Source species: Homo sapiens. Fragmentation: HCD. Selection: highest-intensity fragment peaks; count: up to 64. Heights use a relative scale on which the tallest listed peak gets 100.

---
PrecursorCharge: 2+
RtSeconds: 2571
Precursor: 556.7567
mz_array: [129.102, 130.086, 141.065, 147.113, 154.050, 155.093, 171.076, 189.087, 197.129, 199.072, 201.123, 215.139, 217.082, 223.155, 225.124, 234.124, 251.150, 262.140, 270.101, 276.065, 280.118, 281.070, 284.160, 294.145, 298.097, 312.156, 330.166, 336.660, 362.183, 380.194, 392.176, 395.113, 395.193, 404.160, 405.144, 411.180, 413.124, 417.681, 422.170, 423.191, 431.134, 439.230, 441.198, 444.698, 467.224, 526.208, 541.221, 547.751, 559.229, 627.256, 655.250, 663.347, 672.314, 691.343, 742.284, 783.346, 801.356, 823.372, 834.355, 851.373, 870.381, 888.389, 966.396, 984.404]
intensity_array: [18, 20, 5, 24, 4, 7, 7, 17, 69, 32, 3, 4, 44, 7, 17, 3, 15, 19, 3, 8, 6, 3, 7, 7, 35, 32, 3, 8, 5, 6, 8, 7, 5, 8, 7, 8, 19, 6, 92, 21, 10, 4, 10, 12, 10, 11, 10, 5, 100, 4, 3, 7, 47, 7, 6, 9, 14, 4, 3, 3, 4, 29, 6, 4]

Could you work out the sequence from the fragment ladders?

The precursor's neutral mass is 1111.499 Da, given m/z 556.7567 and charge 2+.

y ions, from the C-terminus, starting at water plus a proton (19.018):
y1 147.113: +128.095 = K
y2 262.140: +115.027 = D
y3 422.170: +160.030 = C(+57.02)
y4 559.229: +137.059 = H
y5 672.314: +113.085 = L/I
y6 801.356: +129.042 = E
y7 888.389: +87.033 = S
Whole peptide (MH+) minus the last y ion: 224.12 = a gap (residues unknown)

Stepping through the b ions from the N-terminus, beginning from a proton (1.007):
b? 225.124: +224.117 = a gap (residues unknown)
b? 312.156: +87.032 = S
b? 441.198: +129.042 = E
b? 691.343: +250.145 = a gap (could be H + L/I, in either order)
b? 851.373: +160.030 = C(+57.02)
b? 966.396: +115.023 = D
Last b -> MH+ - H2O (whole peptide): 128.10 = K

The steps fix (224.117 Da)SELHC[Carbamidomethyl]DK, where a mass stands for residues that they leave open. L is written for L/I.

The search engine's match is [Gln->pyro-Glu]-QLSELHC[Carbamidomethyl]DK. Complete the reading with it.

[Gln->pyro-Glu]-QL accounts for the 224.117 gap (calc. 224.116).
Its calculated mass is 1111.497 Da, and the precursor gives 1111.499.

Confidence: confident
Fragment matches:
129.102 y1-H2O
130.086 y1-NH3
147.113 y1
189.087 internal SE-CO
197.129 a2
199.072 internal SE-H2O
201.123 internal LS
217.082 internal SE
223.155 internal LH-CO
225.124 b2
251.150 internal LH
262.140 y2
270.101 internal HC[Carbamidomethyl]-CO
276.065 internal C[Carbamidomethyl]D
280.118 y4(2+)
284.160 a3
294.145 b3-H2O
298.097 internal HC[Carbamidomethyl]
312.156 b3
330.166 internal LSE
336.660 y5(2+)
362.183 internal ELH-H2O
380.194 internal ELH
392.176 y6-H2O(2+)
404.160 y3-H2O
405.144 y3-NH3
411.180 internal LHC[Carbamidomethyl]
413.124 internal HC[Carbamidomethyl]D
417.681 b7-NH3(2+)
422.170 y3
423.191 b4-H2O
441.198 b4
444.698 y7(2+)
467.224 internal SELH
526.208 internal LHC[Carbamidomethyl]D
541.221 y4-H2O
547.751 parent-H2O(2+)
559.229 y4
663.347 a6
672.314 y5
691.343 b6
783.346 y6-H2O
801.356 y6
823.372 a7
851.373 b7
870.381 y7-H2O
888.389 y7
966.396 b8